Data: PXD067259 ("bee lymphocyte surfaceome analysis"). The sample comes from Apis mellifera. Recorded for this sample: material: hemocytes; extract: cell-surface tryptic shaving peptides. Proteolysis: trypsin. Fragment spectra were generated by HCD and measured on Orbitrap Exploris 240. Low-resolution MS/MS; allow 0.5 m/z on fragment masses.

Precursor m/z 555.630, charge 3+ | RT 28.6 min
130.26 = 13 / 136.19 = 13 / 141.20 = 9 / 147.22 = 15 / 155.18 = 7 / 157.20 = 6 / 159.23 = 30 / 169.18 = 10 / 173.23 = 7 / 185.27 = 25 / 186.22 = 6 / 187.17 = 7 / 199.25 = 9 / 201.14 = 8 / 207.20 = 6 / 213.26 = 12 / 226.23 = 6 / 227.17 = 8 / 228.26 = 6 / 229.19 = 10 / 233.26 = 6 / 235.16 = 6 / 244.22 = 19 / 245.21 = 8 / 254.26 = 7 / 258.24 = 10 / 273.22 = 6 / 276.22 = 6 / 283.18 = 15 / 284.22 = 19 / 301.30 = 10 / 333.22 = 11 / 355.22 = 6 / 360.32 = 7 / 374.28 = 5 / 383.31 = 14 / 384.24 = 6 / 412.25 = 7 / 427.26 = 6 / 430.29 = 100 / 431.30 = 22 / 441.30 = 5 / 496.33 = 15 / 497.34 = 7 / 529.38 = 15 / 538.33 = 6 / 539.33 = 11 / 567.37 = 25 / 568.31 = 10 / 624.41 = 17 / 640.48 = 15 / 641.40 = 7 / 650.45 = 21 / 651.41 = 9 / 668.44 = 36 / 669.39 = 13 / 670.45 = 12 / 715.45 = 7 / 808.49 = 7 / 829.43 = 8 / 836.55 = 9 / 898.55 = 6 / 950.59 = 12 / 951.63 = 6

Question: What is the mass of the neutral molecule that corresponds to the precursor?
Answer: Neutral mass = 3 × (m/z − 1.00728) = 1663.868 Da.

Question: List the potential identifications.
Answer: RPEIATPANWVPGEK
Chance of being right: 0.99

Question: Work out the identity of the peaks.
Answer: [(430.29, "y(4)+"), (668.44, "b(6)+"), (159.23, "Imm-W"), (567.37, "b(5)+"), (431.30, "y(4)+ isotope"), (650.45, "b(6)-H2O+"), (284.22, "b(5)++"), (640.48, "a(6)+"), (529.38, "y(5)+"), (496.33, "b(4)+"), (147.22, "y(1)+"), (383.31, "b(3)+ or b(7)++"), (669.39, "b(6)+ isotope"), (950.59, "b(9)+"), (333.22, "y(3)+"), (568.31, "b(5)+ isotope"), (258.24, "y(2)-H2O+"), (836.55, "b(8)+"), (829.43, "y(7)+"), (412.25, "y(4)-H2O+"), (715.45, "y(6)+"), (254.26, "b(2)+"), (951.63, "b(9)+ isotope"), (276.22, "y(2)+"), (226.23, "a(2)+"), (355.22, "a(3)+"), (374.28, "b(7)-H2O++")]